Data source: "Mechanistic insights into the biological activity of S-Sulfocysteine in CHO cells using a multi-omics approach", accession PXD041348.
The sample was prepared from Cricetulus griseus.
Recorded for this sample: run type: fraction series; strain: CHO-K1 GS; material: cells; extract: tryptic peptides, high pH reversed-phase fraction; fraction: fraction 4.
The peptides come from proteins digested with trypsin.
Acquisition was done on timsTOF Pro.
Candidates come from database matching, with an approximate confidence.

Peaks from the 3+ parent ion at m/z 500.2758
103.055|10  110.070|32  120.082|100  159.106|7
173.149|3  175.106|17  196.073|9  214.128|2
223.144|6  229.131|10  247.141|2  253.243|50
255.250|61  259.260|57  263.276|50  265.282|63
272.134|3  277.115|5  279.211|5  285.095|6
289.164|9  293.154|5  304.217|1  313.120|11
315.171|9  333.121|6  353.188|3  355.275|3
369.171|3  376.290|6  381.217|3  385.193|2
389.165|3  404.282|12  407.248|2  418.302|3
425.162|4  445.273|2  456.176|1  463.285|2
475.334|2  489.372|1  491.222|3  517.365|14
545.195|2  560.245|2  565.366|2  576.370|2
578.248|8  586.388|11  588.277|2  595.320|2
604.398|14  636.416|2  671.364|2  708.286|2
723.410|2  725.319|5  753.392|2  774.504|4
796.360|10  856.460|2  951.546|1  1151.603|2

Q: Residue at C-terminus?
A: That is arginine (R).

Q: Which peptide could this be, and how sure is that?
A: (tmtpro)-VLSVAFSSDNR
Confidence: 99%

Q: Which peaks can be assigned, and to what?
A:
- imm F, 120.082
- y2-NH3, 272.134
- y2, 289.164
- a1, 376.290
- b1, 404.282
- a2, 489.372
- y4, 491.222
- b2, 517.365
- y5-H2O, 560.245
- y5, 578.248
- b3-H2O, 586.388
- b3, 604.398
- y6-NH3, 708.286
- y6, 725.319
- b5, 774.504
- y7, 796.360

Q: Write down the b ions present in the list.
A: b1, b2, b3 and b5.

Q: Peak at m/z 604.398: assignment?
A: Ion b3 is the peak at m/z 604.398: the first 3 residues (VLS), charge 1+.

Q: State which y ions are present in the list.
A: y2, y4, y5, y6 and y7.

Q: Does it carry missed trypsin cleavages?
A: Zero.